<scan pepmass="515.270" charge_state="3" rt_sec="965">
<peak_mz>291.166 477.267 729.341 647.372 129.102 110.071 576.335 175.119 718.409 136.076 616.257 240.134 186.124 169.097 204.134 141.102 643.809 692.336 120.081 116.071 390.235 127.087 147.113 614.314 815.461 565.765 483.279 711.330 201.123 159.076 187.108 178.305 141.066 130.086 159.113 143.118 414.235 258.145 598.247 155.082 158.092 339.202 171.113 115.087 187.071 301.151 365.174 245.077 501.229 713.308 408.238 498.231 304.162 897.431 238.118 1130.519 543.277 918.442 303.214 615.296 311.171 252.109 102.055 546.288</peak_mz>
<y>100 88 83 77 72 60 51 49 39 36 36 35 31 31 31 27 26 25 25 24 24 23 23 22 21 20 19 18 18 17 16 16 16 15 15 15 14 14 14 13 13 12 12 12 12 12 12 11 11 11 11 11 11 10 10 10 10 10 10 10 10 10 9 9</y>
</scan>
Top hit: IGKDEADPAAVSVSGK
Probability correct: 0.99
Modifications: none
Chemical formula: C65H110N18O25
Matched intensity: 63%
Bonds covered: 13 of 15
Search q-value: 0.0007
Order not shown by the fragments: I1-G2, K3-D4
Assignments: {"147.113": "y1 +K", "204.134": "y2 +G", "291.166": "y3 +S", "390.235": "y4 +V", "477.267": "y5 +S", "576.335": "y6 +V", "647.372": "y7 +A", "718.409": "y8 +A", "815.461": "y9 +P", "408.238": "y9^2", "171.113": "b2 +IG", "414.235": "b4 +KD", "543.277": "b5 +E", "614.314": "b6 +A", "729.341": "b7 +D", "365.174": "b7^2", "897.431": "b9 +PA", "129.102": "y1-H2O", "130.086": "y1-NH3", "186.124": "y2-H2O", "187.108": "y2-NH3", "141.102": "b3-H2O^2", "711.330": "b7-H2O", "143.118": "a2", "159.076": "int(AD-CO)", "169.097": "int(PA)", "187.071": "int(AD)", "240.134": "int(PAA)", "245.077": "int(DE)", "258.145": "int(AVS)", "301.151": "int(GKD)", "339.202": "int(PAAV)", "102.055": "imm. E"}

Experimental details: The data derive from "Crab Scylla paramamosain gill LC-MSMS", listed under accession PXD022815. Derived from Scylla paramamosain. Label-free proteomics of mud crab gills to study responses to low (5 ppt) and high (33 ppt) salinity compared with 25 ppt control, after 6 hours and 10 days of exposure. Three individuals per group were sampled. The proteins had been digested by trypsin. How were the spectra acquired? On Orbitrap Fusion Lumos, using HCD.